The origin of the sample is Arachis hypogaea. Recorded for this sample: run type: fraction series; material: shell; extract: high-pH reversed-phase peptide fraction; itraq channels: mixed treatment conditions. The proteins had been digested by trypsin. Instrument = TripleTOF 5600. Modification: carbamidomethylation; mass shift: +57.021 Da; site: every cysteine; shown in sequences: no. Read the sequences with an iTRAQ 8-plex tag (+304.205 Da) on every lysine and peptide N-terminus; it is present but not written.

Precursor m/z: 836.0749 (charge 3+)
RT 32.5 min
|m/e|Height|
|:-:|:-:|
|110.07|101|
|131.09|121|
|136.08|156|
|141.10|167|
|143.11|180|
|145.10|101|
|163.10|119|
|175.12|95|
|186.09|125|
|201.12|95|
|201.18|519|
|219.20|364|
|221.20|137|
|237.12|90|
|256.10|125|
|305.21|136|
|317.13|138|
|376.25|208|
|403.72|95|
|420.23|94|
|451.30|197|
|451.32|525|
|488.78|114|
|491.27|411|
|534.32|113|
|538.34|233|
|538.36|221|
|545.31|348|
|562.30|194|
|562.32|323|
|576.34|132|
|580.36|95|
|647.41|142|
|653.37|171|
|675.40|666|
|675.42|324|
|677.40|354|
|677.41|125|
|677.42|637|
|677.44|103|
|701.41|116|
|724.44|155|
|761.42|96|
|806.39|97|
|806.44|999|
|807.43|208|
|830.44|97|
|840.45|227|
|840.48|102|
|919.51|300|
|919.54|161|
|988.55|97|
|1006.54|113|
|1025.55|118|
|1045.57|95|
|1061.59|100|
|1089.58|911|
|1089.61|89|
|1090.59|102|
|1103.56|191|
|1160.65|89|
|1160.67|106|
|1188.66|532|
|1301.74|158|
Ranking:
- ADALMLSGESAMGQYPEK: high
Mods: only the fixed ones
Monoisotopic mass: 2505.2705 Da
Explained intensity: 38%
Backbone bonds with an ion: 12 of 17
Observed mass: 2505.203 Da
Assigned peaks: {"b5": 806.44, "b4": 675.40, "y3": 677.42, "y1": 451.32, "b2": 491.27, "b3": 562.32, "b1": 376.25, "b6": 919.54, "imm Y": 136.08, "a4": 647.41, "internal MGQ": 317.13, "cleaved tag": 305.21, "y6": 1025.55, "a3": 534.32, "b7": 1006.54, "y4": 840.48, "precursor-NH3^3": 830.44, "b7-H2O": 988.55, "b8-H2O": 1045.57, "y2": 580.36}